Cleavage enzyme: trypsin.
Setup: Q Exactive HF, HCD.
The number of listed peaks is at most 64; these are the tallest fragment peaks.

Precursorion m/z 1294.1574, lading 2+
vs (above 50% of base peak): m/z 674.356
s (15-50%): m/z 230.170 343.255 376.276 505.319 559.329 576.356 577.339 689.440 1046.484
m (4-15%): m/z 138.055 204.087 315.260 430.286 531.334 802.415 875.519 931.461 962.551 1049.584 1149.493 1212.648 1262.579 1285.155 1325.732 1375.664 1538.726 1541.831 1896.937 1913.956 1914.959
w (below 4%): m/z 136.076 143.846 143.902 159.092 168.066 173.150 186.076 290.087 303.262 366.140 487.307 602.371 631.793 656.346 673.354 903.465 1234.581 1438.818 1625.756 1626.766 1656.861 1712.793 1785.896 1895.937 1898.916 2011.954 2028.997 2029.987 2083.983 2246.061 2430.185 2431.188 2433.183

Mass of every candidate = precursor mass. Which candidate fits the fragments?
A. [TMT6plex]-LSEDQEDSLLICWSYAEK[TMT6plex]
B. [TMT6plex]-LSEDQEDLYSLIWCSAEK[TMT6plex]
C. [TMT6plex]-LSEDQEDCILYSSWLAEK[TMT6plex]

C, i.e. [TMT6plex]-LSEDQEDCILYSSWLAEK[TMT6plex].

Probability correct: 99%
Interpreted peaks:
376.276 → y1 +K[TMT6plex]
505.319 → y2 +E
576.356 → y3 +A
689.440 → y4 +L
875.519 → y5 +W
962.551 → y6 +S
1049.584 → y7 +S
1212.648 → y8 +Y
1325.732 → y9 +L
1438.818 → y10 +I
1541.831 → y11 +C
1656.861 → y12 +D
1785.896 → y13 +E
1913.956 → y14 +Q
2028.997 → y15 +D
343.255 → b1 +[TMT6plex]-L
430.286 → b2 +S
559.329 → b3 +E
674.356 → b4 +D
802.415 → b5 +Q
931.461 → b6 +E
1046.484 → b7 +D
1149.493 → b8 +C
1262.579 → b9 +I
1375.664 → b10 +L
1538.726 → b11 +Y
1625.756 → b12 +S
1712.793 → b13 +S
2011.954 → b15 +WL
487.307 → y2-H2O
1895.937 → y14-H2O
1896.937 → y14-NH3
656.346 → b4-H2O
315.260 → a1
531.334 → a3
903.465 → a6
1234.581 → a9
1285.155 → prec-H2O^2
136.076 → imm Y
159.092 → imm W
230.170 → whole tag
1626.766 → b12+i
1914.959 → y14+i
2029.987 → y15+i